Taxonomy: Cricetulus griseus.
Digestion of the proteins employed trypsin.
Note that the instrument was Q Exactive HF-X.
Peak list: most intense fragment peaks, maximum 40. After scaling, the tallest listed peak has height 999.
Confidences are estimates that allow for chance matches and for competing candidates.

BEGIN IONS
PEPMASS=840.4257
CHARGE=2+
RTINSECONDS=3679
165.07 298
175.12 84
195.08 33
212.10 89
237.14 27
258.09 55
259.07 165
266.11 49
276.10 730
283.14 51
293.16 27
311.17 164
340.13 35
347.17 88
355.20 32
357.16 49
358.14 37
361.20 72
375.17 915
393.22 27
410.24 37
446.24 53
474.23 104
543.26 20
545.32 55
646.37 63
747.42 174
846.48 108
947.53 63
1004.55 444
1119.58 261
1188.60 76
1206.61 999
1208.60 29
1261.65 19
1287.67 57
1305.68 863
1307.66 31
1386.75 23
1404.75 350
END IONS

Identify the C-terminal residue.
R = arginine.

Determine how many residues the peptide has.
15 residues.

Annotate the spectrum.
* 175.12 = y1
* 361.20 = y2
* 545.32 = y4
* 646.37 = y5
* 747.42 = y6
* 846.48 = y7
* 947.53 = y8
* 1004.55 = y9
* 1119.58 = y10
* 1206.61 = y11
* 1305.68 = y12
* 1404.75 = y13
* 276.10 = b2
* 375.17 = b3
* 1188.60 = y11-18
* 1287.67 = y12-18
* 1386.75 = y13-18
* 212.10 = b2-64
* 258.09 = b2-18
* 259.07 = b2-17
* 311.17 = b3-64
* 357.16 = b3-18
* 358.14 = b3-17
* 410.24 = b4-64
* 543.26 = b5-18
* 347.17 = a3

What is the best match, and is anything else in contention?
M(ox)QVVSN(deam)GTVTTALWR
Posterior probability: 0.99

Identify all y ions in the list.
y1, y2, y4, y5, y6, y7, y8, y9, y10, y11, y12 and y13.